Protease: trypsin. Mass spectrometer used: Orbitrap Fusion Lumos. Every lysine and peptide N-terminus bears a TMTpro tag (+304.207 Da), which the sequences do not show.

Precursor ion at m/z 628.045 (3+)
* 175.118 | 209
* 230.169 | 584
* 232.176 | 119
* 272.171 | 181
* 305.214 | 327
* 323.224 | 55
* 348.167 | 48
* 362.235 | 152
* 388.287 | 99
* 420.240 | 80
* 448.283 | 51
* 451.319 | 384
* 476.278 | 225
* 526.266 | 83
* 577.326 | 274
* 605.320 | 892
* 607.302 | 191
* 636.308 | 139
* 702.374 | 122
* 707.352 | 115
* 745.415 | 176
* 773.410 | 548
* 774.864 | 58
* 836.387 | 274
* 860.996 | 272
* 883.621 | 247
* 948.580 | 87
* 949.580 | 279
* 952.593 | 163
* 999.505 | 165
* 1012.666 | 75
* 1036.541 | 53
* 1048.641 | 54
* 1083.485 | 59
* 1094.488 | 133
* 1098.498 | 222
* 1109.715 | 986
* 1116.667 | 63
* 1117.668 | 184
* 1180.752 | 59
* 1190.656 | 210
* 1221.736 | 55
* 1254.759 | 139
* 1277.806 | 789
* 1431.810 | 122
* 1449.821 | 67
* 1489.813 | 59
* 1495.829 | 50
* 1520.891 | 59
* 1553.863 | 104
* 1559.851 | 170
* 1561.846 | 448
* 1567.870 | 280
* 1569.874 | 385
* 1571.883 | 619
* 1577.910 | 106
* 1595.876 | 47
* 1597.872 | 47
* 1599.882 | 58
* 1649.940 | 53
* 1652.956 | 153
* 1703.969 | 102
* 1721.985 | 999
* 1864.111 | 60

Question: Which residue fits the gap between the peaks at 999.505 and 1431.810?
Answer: Difference 432.305, in line with lysine (K) with a TMTpro tag (residue mass 432.302).

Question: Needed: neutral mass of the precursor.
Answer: First m/z − 1.00728, then × 3: 1881.113 Da.

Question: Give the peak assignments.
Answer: y1 +K at 451.319; y2 +K at 883.621; y3 +E at 1012.666; y4 +P at 1109.715; y5 +A at 1180.752; y6 +P at 1277.806; y8 +NE at 1520.891; b1 +G at 362.235; b2 +N at 476.278; b3 +E at 605.320; b4 +P at 702.374; b5 +A at 773.410; b7 +PE at 999.505; b8 +K at 1431.810; a2 at 448.283; a3 at 577.326; a5 at 745.415; intact tag at 305.214

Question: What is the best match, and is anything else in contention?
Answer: GNEPAPEKK (99%)

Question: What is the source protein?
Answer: Stromal membrane-associated protein 2 (Smap2, Q7TN29), residues 144 to 152.

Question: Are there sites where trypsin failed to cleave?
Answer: 1, after K8.